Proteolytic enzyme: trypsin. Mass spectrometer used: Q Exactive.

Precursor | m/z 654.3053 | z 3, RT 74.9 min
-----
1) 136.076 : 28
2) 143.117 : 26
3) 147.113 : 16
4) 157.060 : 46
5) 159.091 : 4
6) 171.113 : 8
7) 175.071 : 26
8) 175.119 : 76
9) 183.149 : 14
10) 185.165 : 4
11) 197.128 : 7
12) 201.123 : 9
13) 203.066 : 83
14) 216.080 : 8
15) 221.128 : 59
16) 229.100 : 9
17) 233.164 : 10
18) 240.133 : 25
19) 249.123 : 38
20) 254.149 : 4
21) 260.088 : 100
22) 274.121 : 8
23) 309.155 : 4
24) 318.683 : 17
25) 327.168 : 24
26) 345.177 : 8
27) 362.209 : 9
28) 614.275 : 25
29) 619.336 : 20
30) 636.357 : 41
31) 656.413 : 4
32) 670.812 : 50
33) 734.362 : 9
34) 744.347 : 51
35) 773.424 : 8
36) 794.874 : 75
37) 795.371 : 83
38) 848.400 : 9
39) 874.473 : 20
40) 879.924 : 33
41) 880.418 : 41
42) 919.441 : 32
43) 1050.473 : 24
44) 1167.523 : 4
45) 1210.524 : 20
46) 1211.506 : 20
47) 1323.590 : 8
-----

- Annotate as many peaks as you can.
  y1 +R at 175.119, y5 at 636.357, y5 2+ at 318.683, y10 2+ at 614.275, y11 2+ +L at 670.812, y12 2+ +F at 744.347, y13 2+ +T at 794.874, y15 2+ +GL at 879.924, b2 +SD at 203.066, b3 +G at 260.088, b11 at 1210.524, y5-NH3 at 619.336, y7-NH3 at 848.400, y8-NH3 at 919.441, y9-NH3 at 1050.473, y11-NH3 at 1323.590, a2 at 175.071, int. GL-CO at 143.117, int. GL at 171.113, int. TF-CO at 221.128, int. TF at 249.123, int. LC[Carbamidomethyl] at 274.121, int. LTF at 362.209, y13 2+ 13C at 795.371, y15 2+ 13C at 880.418

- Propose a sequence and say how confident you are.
  SDGLTFLC[Carbamidomethyl]MANDTFGRR
P(correct): 99%